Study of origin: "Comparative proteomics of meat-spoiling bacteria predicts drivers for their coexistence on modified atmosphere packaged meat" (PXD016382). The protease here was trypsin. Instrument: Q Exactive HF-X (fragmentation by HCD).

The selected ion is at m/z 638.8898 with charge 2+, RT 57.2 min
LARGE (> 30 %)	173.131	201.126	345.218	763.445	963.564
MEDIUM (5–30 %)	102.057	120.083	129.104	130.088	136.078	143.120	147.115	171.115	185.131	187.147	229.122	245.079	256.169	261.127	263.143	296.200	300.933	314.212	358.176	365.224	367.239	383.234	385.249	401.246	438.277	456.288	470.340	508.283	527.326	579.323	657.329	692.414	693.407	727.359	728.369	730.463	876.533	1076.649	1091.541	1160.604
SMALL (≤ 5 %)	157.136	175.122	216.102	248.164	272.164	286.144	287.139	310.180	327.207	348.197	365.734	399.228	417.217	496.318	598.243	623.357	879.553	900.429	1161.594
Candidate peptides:
  SIISIALAYPTK, probability 99%
Molecular formula: C60H101N13O17
Monoisotopic mass: 1275.7438 Da
Error: +16.6 ppm
Matched intensity: 69%
Neutral mass: 1275.765 Da
Order taken from the database: S1-I2
Annotation:
129.104	y1-H2O
130.088	y1-NH3
136.078	immonium Y
147.115	y1
157.136	IA-CO internal
173.131	a2
185.131	IA internal
201.126	b2
248.164	y2
256.169	ALA internal
261.127	YP internal
272.164	SIA internal
296.200	b3-H2O
314.212	b3
327.207	y3-H2O
345.218	y3
348.197	LAY internal
383.234	b4-H2O
385.249	ISIA internal
401.246	b4
496.318	b5-H2O
508.283	y4
579.323	y5
692.414	y6
763.445	y7
876.533	y8
963.564	y9
1076.649	y10